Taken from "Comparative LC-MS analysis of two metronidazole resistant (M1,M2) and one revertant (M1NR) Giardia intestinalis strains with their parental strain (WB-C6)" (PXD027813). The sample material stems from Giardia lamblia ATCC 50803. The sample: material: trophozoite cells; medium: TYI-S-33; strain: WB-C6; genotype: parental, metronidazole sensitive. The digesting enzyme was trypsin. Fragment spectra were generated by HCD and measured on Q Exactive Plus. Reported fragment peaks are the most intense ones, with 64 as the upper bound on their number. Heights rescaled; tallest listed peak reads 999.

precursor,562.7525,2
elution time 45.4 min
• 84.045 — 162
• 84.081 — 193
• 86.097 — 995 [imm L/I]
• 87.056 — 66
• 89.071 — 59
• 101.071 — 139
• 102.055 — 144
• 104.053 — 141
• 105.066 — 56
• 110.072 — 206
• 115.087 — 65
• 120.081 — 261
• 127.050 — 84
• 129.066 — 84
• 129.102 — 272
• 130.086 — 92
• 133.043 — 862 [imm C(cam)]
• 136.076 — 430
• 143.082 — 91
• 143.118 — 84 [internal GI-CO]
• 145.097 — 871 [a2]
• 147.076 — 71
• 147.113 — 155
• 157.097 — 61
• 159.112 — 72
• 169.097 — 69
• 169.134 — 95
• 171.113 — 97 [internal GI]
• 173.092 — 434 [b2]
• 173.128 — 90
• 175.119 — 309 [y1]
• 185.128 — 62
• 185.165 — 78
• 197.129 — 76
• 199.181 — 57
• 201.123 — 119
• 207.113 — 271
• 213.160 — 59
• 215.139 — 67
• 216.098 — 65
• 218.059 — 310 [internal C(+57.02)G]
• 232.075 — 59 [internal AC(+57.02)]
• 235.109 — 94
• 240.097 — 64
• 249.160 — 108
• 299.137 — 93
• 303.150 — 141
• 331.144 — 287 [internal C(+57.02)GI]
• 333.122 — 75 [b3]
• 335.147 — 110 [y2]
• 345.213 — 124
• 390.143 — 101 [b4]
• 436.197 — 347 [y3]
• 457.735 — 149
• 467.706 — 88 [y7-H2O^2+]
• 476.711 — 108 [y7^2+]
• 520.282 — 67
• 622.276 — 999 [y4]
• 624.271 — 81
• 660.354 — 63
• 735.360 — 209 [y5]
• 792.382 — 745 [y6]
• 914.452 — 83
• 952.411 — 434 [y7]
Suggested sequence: TAC(+57.02)GIWTC(+57.02)R
Confidence in the match: very strong, 99%
Modified residues: carbamidomethylation on C3 and carbamidomethylation on C8 | Formula: C46H73N15O14S2 | Theoretical neutral mass: 1123.4903 Da | Precursor error: +0.1 ppm | Explained intensity: 60% | Backbone bonds with an ion: 7 of 8 | From protein: Ribosomal protein L37a (GL50803_005517, A8BN26) | Observed mass: 1123.490 Da | Stretches of unproven order: T1-A2